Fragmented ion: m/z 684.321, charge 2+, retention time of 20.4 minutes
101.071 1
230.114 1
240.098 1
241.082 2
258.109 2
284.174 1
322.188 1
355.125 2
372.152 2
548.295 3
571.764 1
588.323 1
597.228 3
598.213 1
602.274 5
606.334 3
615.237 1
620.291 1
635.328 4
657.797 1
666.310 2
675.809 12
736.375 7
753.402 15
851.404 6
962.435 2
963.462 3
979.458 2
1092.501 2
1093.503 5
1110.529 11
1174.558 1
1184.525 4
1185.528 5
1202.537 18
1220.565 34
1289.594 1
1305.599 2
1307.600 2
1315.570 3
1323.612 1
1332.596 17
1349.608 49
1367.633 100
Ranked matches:
#1 QENQDTSSRRF - high, 99%
Modifications: none
Chemical formula: C54H86N20O22
Calculated monoisotopic mass: 1366.6226 Da
Bonds covered: 5 of 10
Residues whose order the peaks leave open: Q4-D5, T6-R9, R10-F11
Fragment assignments: prec 1367.633, y6 753.402, prec-NH3++ 675.809, y9 1110.529, y6-NH3 736.375, y7-NH3 851.404, b10-NH3 1185.528, y9-NH3 1093.503, y5-NH3 635.328, b5-H2O 597.228, y4-NH3 548.295, y8-NH3 979.458, b3-NH3 355.125, b2 258.109, b3 372.152, b2-NH3 241.082, y2 322.188, a2 230.114, b2-H2O 240.098, a1 101.071, b5 615.237, y10++ 620.291, b5-NH3 598.213

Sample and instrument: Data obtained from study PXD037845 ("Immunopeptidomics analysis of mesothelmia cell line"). The specimen is from Homo sapiens. Was there a digestion step? No, the peptides were measured without protease treatment. The instrument used was Orbitrap Fusion.